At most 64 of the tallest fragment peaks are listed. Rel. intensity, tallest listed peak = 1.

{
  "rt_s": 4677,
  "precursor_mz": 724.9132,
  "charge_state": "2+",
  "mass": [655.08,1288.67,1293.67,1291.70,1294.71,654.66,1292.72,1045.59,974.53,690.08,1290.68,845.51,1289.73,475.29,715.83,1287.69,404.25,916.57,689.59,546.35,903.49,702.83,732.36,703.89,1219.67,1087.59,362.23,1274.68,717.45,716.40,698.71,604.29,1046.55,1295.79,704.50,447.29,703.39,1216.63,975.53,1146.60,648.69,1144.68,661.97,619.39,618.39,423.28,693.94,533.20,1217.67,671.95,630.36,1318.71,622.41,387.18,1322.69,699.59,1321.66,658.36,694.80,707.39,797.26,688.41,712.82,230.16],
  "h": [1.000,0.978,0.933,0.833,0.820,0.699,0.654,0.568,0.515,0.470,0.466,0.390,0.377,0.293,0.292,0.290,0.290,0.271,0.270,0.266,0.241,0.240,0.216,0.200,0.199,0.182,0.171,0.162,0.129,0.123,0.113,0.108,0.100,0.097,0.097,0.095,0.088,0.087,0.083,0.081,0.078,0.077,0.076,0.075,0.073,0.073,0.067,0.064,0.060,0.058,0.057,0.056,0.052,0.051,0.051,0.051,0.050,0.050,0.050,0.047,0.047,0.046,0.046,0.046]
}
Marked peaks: {"y3 +TQR": 404.25, "y4 +E": 533.20, "y5 +A": 604.29, "y6 +L": 717.45, "y7 +W": 903.49, "y8 +A": 974.53, "y9 +I": 1087.59, "b1 +[+304.2071]-G": 362.23, "b2 +I": 475.29, "b3 +A": 546.35, "b4 +W": 732.36, "b5 +L": 845.51, "b6 +A": 916.57, "b7 +E": 1045.59, "b8 +T": 1146.60, "b9 +Q": 1274.68, "y3-NH3": 387.18, "a2": 447.29, "a4": 704.50, "precursor-H2O^2+": 715.83, "y8 13C": 975.53, "b7 13C": 1046.55}
Possible peptides:
* [+304.2071]-GIAWLAETQR (confident)
Mods: a TMTpro tag on the N-terminus; Calculated monoisotopic mass: 1447.8108 Da; Matched intensity: 31%; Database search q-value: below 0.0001; From protein: Squalene--hopene cyclase (KY5_7137, A0A291QL30); Protein positions: 603-612; Taxon: Streptomyces formicae; Observed mass: 1447.812 Da

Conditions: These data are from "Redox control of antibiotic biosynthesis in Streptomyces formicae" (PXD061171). Source organism: Streptomyces formicae. Conditions of this sample: material: whole-cell biomass; medium: SFM agar; time: 5 days growth. Enzyme: trypsin. Fragmentation was carried out by CID, with Orbitrap Eclipse as the instrument. Fragment tolerance: 0.5 m/z.